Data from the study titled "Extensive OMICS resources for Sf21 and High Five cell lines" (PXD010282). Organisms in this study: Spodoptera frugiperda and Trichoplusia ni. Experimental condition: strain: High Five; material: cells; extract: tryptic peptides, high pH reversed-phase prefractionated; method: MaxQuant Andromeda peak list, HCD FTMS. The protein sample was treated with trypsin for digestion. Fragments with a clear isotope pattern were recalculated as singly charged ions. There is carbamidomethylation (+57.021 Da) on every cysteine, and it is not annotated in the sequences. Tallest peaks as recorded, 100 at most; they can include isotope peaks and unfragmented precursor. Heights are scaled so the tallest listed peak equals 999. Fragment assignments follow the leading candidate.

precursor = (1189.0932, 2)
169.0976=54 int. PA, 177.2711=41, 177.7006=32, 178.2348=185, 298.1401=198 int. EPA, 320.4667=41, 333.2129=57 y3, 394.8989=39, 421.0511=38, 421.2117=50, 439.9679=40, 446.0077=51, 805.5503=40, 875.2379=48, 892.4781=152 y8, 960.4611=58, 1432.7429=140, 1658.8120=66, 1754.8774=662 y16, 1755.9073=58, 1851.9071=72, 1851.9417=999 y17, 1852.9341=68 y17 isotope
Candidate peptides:
* VEPAEPPPEPAELEPTDFVSVK: low, 60%
Measured neutral mass: 2376.172 Da